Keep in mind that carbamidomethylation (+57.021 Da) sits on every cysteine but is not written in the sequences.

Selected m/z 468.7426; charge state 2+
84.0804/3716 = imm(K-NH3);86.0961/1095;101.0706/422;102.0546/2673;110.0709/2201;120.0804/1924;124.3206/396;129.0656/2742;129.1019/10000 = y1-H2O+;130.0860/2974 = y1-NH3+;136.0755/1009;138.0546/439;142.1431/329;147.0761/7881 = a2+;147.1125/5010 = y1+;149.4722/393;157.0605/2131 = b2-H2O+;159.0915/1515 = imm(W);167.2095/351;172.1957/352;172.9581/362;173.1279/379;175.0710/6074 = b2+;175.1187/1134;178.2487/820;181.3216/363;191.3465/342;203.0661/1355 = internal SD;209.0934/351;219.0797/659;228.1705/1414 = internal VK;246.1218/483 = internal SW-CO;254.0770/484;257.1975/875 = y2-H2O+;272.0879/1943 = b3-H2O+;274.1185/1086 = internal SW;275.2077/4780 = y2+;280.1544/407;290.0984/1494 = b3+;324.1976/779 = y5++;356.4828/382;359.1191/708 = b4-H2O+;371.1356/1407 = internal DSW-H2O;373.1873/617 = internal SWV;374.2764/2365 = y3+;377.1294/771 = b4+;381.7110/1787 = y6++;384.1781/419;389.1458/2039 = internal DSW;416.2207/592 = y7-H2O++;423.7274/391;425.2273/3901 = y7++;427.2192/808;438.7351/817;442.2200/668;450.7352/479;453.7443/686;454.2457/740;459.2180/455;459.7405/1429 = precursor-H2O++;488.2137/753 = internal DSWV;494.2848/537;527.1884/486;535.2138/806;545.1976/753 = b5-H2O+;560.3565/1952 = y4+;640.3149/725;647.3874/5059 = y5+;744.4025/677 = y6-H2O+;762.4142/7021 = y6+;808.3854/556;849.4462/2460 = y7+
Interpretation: SSDSWVKK
Chance of being right: 0.99
Modified residues: none
Monoisotopic mass: 935.4712 Da
Error: -0.6 ppm
Share of listed intensity explained: 75%
Backbone bonds with an ion: 7 of 7

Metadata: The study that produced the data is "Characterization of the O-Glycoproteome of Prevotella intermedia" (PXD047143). The sample originates from Prevotella intermedia ATCC 25611 = DSM 20706. Conditions of this sample: strain: ATCC 25611. The digesting enzyme was trypsin. Acquisition was done on Orbitrap Fusion Lumos.